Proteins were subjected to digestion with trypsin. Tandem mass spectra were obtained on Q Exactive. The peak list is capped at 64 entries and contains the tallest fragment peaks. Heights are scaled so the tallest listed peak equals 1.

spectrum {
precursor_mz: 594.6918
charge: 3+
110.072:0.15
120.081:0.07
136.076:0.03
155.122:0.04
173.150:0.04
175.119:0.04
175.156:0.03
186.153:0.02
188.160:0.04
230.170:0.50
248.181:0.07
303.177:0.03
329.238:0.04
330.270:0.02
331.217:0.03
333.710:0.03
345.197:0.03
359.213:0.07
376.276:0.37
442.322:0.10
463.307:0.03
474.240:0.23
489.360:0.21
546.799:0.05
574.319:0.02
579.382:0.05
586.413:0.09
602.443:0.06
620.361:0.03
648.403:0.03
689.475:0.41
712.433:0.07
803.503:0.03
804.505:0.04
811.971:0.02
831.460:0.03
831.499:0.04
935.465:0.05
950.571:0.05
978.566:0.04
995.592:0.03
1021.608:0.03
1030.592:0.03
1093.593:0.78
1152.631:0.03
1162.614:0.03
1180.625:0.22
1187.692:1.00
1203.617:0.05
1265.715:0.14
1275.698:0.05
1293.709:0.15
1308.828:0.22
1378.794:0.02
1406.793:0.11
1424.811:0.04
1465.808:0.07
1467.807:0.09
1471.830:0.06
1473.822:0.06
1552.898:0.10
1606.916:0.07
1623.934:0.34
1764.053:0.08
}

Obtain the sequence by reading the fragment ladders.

The precursor has m/z 594.6918 and charge 3+, which gives a neutral mass of 1781.054 Da.

y-ion ladder, read starting at the C-terminus, from H2O plus a proton (19.018):
y1 376.276: +357.258 = K(+229.16)
y2 489.360: +113.084 = L/I
y3 602.443: +113.083 = L/I
y4 689.475: +87.032 = S
y5 804.505: +115.030 = D
y7 1308.828: +504.323 = perhaps F + K(+229.16) (order unknown)
Subtract the last y ion from the whole peptide (MH+): 473.23 = perhaps D + E, or M(+15.99) + P, after taking off the terminal +229.16 (order unknown)

Starting from a proton (1.007), the b series reads from the N-terminus:
b1 359.213: +358.206 = E with the terminal +229.16
b2 474.240: +115.027 = D
b3 831.499: +357.259 = K(+229.16)
b4 978.566: +147.067 = F
b5 1093.593: +115.027 = D
b6 1180.625: +87.032 = S
b7 1293.709: +113.084 = L/I
b8 1406.793: +113.084 = L/I
The last b ion falls 357.26 short of MH+ minus water, which corresponds to K(+229.16)

The matching peptide is [TMT6plex]-EDK[TMT6plex]FDSIIK[TMT6plex]; 1781.054 Da is its calculated mass. The masses do not tell L from I, so that choice is not read from the ladders.

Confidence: secure, 99%
Labelled peaks: 120.081 -> imm(F); 230.170 -> intact tag; 331.217 -> a1; 359.213 -> b1; 376.276 -> y1; 474.240 -> b2; 489.360 -> y2; 602.443 -> y3; 620.361 -> internal-DK[TMT6plex]F; 689.475 -> y4; 712.433 -> y8 2+; 803.503 -> a3; 804.505 -> y5; 831.499 -> b3; 950.571 -> a4; 978.566 -> b4; 1093.593 -> b5; 1152.631 -> a6; 1162.614 -> b6-H2O; 1180.625 -> b6; 1265.715 -> a7; 1275.698 -> b7-H2O; 1293.709 -> b7; 1308.828 -> y7; 1378.794 -> a8; 1406.793 -> b8